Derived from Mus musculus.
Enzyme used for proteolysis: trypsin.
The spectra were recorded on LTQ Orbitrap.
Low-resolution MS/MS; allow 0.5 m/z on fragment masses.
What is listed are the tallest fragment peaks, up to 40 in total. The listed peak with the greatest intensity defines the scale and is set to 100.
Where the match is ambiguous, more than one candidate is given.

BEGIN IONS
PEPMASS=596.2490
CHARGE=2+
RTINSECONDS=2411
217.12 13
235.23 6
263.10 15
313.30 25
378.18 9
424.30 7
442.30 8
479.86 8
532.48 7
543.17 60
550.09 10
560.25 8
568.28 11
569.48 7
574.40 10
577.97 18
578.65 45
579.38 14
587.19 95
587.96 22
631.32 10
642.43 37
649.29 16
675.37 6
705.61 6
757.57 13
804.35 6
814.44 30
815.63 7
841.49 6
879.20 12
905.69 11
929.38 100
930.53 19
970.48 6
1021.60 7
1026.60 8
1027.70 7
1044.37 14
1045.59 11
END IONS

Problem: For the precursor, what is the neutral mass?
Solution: A neutral mass of 1190.483 Da follows from (m/z − 1.00728) × 2.

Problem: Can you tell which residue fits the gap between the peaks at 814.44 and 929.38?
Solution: Delta = 114.94; match: aspartate (D) (residue mass 115.03).

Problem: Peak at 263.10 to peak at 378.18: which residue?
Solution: The step is 115.08; aspartate (D) has residue mass 115.03 and matches it.

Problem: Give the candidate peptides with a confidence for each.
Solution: FDDGDVTEC(cam)K(+6), probability 0.99

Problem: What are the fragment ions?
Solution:
| m/z | ion |
|---|---|
| 929.38 | y8 |
| 587.19 | prec-18^2+ |
| 543.17 | y4 |
| 642.43 | y5 |
| 814.44 | y7 |
| 313.30 | y2 |
| 930.53 | y8 isotope |
| 649.29 | b6 |
| 263.10 | b2 |
| 1044.37 | y9 |
| 757.57 | y6 |
| 879.20 | b8 |
| 631.32 | b6-18 |
| 550.09 | b5 |
| 378.18 | b3 |
| 442.30 | y3 |
| 815.63 | y7 isotope |
| 424.30 | y3-18 |
| 1021.60 | b9-18 |
| 235.23 | a2 |

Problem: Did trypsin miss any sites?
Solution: No.